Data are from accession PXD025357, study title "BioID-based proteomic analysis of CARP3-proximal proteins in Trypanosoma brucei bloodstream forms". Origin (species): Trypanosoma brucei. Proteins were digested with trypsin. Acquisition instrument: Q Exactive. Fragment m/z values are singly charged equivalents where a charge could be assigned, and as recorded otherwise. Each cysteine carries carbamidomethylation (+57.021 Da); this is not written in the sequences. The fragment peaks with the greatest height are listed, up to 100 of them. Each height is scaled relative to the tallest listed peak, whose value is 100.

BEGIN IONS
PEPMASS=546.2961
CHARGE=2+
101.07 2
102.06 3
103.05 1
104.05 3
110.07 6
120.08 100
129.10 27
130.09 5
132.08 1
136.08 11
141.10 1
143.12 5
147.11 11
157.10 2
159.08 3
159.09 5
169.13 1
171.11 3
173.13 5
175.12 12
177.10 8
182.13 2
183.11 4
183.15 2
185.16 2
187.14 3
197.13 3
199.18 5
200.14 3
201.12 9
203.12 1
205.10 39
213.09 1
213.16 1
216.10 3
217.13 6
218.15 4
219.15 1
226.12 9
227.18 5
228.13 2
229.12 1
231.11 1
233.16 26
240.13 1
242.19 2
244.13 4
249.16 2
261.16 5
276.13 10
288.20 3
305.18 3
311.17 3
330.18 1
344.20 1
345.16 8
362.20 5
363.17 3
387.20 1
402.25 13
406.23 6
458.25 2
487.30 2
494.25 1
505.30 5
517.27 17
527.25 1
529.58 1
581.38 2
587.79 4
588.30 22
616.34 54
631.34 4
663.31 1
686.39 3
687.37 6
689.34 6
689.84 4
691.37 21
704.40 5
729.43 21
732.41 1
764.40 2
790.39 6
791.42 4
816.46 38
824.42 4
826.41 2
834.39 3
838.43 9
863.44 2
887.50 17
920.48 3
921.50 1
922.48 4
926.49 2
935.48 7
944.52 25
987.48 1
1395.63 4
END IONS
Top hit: FGASIVDNLR
P(correct): 99%
Molecular formula: C48H78N14O15
Theoretical neutral mass: 1090.5771 Da
Backbone bonds with an ion: 9 of 9
Protein: Acetyl-CoA carboxylase, putative (Tb08.10K10.720, Q57YR7)
Location: 1915-1924
Observed mass: 1090.578 Da
Residues the ladder does not order: none
Assignments:
120.08: immonium F
159.08: internal-AS
173.13: internal-SI-CO
175.12: y1
177.10: a2
183.11: internal-SI-H2O
185.16: internal-IV-CO
200.14: internal-NL-CO
201.12: internal-SI
205.10: b2
213.16: internal-IV
216.10: internal-GAS
228.13: internal-NL
276.13: b3
288.20: y2
345.16: b4-H2O
363.17: b4
402.25: y3
517.27: y4
616.34: y5
729.43: y6
816.46: y7
887.50: y8
944.52: y9